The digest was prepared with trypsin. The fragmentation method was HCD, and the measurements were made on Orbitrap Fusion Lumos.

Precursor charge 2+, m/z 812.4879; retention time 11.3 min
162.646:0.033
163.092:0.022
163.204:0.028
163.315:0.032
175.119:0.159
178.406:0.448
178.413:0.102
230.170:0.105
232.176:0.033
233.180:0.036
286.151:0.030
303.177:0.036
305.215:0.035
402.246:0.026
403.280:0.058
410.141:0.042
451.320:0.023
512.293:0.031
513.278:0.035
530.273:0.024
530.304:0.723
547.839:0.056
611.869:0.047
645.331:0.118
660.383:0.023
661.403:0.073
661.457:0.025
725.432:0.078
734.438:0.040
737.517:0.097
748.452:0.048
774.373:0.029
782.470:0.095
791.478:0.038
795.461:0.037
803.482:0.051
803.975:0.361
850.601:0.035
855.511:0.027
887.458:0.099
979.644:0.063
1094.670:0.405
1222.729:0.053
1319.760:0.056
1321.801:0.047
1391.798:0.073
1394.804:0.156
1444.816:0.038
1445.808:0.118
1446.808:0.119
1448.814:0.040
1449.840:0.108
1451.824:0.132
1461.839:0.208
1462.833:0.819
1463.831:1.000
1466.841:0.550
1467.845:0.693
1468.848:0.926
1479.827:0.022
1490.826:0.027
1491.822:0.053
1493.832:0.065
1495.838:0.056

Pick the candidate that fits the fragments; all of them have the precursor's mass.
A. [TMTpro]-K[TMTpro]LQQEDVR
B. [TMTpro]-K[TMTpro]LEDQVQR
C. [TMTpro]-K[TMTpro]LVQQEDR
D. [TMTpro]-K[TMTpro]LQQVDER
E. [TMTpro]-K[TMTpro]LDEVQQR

Candidate B: [TMTpro]-K[TMTpro]LEDQVQR. Matched b and y ion counts: 7 for A, 17 for B, 7 for C, 7 for D and 13 for E.

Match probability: 0.99
Peak identities: 175.119 y1, 303.177 y2, 402.246 y3, 530.304 y4, 645.331 y5, 774.373 y6, 887.458 y7, 737.517 b1, 850.601 b2, 979.644 b3, 1094.670 b4, 547.839 b4^2, 1222.729 b5, 611.869 b5^2, 1321.801 b6, 661.403 b6^2, 725.432 b7^2, 286.151 y2-NH3, 512.293 y4-H2O, 513.278 y4-NH3, 803.482 prec-H2O^2, 803.975 prec-NH3^2, 305.215 cleaved tag